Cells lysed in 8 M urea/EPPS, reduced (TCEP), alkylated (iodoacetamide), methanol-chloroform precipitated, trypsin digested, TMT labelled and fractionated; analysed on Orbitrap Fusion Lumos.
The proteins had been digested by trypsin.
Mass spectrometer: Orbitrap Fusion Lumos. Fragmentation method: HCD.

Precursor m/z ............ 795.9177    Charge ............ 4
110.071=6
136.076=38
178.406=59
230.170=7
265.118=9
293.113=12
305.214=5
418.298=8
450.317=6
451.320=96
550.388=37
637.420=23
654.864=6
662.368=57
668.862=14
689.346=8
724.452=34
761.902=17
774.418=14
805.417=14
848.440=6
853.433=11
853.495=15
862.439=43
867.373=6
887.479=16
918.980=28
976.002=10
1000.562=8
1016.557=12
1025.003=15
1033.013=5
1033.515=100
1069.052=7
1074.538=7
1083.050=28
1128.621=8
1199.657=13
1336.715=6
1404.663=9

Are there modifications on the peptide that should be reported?
Yes, modified as follows: a TMTpro tag on the N-terminus and a TMTpro tag on K22.

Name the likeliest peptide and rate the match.
[TMTpro]-IEDPQIQAHWSNINDVYESSVK[TMTpro] [firm, 99%]

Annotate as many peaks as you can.
451.320 = y1 | 550.388 = y2 | 637.420 = y3 | 724.452 = y4 | 853.495 = y5 | 1016.557 = y6 | 418.298 = b1 | 662.368 = b3 | 887.479 = b5 | 1000.562 = b6 | 1128.621 = b7 | 1199.657 = b8 | 1336.715 = b9 | 668.862 = b9^2 | 761.902 = b10^2 | 805.417 = b11^2 | 862.439 = b12^2 | 918.980 = b13^2 | 976.002 = b14^2 | 1033.515 = b15^2 | 1083.050 = b16^2 | 853.433 = b12-H2O^2 | 1025.003 = b15-NH3^2 | 1074.538 = b16-NH3^2 | 265.118 = YE-CO internal | 293.113 = YE internal | 110.071 = immonium H | 136.076 = immonium Y | 305.214 = cleaved tag

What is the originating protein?
Mediator of RNA polymerase II transcription subunit 17 (MED17, Q9NVC6), residues 455 to 476.

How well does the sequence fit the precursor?
The m/z calculates to 795.9169, so the error is +1.0 ppm.

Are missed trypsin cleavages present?
The peptide contains none.